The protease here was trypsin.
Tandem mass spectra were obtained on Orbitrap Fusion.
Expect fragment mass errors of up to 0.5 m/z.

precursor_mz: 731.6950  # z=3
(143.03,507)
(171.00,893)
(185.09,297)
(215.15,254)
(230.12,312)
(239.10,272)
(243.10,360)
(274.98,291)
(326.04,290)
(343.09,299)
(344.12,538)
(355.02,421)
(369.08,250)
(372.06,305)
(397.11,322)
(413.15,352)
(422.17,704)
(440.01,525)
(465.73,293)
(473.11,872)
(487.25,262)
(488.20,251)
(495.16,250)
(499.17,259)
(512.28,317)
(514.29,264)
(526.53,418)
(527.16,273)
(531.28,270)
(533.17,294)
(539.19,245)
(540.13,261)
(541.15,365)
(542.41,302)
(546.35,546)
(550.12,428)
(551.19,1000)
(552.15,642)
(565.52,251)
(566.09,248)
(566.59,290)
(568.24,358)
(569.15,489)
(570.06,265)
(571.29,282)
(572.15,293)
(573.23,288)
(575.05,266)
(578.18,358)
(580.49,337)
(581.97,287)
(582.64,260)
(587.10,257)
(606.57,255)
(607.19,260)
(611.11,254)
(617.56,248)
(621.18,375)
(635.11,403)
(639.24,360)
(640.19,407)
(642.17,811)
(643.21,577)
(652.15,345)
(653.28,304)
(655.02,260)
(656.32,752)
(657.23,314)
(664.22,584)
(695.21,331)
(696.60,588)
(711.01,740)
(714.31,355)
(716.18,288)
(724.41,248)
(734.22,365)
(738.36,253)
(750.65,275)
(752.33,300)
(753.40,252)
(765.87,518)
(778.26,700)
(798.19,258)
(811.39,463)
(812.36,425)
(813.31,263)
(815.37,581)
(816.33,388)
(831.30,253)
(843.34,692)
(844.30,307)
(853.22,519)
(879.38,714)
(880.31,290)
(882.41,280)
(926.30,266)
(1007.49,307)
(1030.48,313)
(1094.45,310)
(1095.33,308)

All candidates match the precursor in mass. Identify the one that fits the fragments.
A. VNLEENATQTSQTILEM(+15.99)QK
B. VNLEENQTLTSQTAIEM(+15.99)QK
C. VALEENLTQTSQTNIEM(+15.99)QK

Candidate C, VALEENLTQTSQTNIEM(+15.99)QK.

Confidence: 99%
Assigned peaks: a2 at 143.03; b2 at 171.00; y2 at 274.98; b4 at 413.15; y3 at 422.17; y4-H2O at 533.17; b10++ at 550.12; y4 at 551.19; b6 at 656.32; b6 13C at 657.23; y5 at 664.22; b7-NH3 at 752.33; b14++ at 765.87; y6 at 778.26; y7 at 879.38; y7 13C at 880.31; y8 at 1007.49; y9 at 1094.45